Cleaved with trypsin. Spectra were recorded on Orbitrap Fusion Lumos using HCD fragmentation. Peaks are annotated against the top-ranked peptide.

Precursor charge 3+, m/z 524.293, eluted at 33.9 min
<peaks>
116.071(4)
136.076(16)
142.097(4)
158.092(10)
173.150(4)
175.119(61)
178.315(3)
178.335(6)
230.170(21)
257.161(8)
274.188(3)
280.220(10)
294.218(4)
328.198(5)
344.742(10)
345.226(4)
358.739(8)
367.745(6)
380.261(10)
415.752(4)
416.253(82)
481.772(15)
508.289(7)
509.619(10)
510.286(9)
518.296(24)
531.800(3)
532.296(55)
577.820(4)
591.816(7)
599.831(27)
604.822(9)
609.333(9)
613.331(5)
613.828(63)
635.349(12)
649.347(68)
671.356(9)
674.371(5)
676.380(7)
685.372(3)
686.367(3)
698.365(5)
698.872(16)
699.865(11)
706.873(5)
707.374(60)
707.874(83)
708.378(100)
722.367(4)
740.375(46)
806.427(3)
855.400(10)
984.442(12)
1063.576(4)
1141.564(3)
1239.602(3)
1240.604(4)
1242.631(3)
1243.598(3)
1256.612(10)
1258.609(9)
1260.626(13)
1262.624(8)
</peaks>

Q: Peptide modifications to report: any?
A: Yes, specifically a TMT 6/10/11-plex tag on the N-terminus and a TMT 6/10/11-plex tag on K1.

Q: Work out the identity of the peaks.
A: [(175.119, "y1 +R"), (274.188, "y2 +V"), (345.226, "y3 +A"), (508.289, "y4 +Y"), (609.333, "y5 +T"), (740.375, "y6 +M"), (855.400, "y7 +D"), (984.442, "y8 +E"), (294.218, "b1²⁺ +[TMT6plex]-K[TMT6plex]"), (358.739, "b2²⁺ +E"), (416.253, "b3²⁺ +D"), (481.772, "b4²⁺ +M"), (1063.576, "b5 +T"), (532.296, "b5²⁺"), (613.828, "b6²⁺ +Y"), (649.347, "b7²⁺ +A"), (698.872, "b8²⁺ +V"), (158.092, "y1-NH3"), (257.161, "y2-NH3"), (328.198, "y3-NH3"), (722.367, "y6-H2O"), (604.822, "b6-H2O²⁺"), (518.296, "p-H2O³⁺"), (136.076, "Y immonium"), (230.170, "tag ion")]

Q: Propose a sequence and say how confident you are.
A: [TMT6plex]-K[TMT6plex]EDMTYAVR
Match confidence: firm, 99%
Next best: none in contention

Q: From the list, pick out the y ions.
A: y1, y2, y3, y4, y5, y6, y7 and y8.